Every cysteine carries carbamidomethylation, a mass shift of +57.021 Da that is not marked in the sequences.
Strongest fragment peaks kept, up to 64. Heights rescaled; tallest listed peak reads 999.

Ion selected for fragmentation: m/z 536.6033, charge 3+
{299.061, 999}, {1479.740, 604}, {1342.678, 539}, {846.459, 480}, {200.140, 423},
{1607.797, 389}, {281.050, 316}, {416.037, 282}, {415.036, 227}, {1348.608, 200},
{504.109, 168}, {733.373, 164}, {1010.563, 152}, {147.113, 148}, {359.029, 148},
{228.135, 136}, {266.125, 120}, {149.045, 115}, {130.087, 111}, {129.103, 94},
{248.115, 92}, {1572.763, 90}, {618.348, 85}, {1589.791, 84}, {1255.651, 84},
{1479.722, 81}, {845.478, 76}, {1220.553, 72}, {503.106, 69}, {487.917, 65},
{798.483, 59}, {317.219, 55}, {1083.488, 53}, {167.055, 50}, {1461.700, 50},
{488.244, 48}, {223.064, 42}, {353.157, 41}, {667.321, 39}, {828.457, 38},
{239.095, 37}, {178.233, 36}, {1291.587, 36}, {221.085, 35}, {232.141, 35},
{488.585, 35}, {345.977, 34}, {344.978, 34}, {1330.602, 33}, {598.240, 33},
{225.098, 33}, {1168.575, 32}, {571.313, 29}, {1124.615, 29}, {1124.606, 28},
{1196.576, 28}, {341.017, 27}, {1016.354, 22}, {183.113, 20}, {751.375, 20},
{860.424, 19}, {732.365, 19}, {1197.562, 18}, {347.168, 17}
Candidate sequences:
1) GAHSMNPDRPVEGLK: 0.99
Modifications: none | Calculated monoisotopic mass: 1606.7886 Da | Mass error: -0.3 ppm | Share of listed intensity explained: 37% | Backbone bonds with an ion: 9 of 14 | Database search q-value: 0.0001 | Species: Trichoplusia ni
Peak annotations: 129.103 -> y(1)-H2O | 130.087 -> y(1)-NH3 | 147.113 -> y(1) | 248.115 -> b(3)-H2O | 266.125 -> b(3) | 317.219 -> y(3) | 353.157 -> b(4) | 598.240 -> b(6) | 798.483 -> y(7) | 1010.563 -> y(9) | 1124.606 -> y(10) | 1255.651 -> y(11) | 1291.587 -> b(12) | 1330.602 -> b(13)-H2O | 1342.678 -> y(12) | 1348.608 -> b(13) | 1461.700 -> b(14) | 1479.740 -> y(13) | 1607.797 -> p

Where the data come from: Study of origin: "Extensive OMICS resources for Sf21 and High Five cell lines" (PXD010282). The study covers Spodoptera frugiperda and Trichoplusia ni. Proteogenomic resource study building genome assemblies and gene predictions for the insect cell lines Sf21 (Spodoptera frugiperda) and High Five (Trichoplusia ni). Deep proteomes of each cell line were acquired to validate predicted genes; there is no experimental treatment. Sample details: strain: High Five; material: cells; extract: tryptic peptides, high pH reversed-phase prefractionated; method: MaxQuant Andromeda peak list, HCD FTMS. The peptides come from proteins digested with trypsin. These are deconvoluted peaks, so an ion of higher charge, the precursor included, can appear at its 1+ m/z.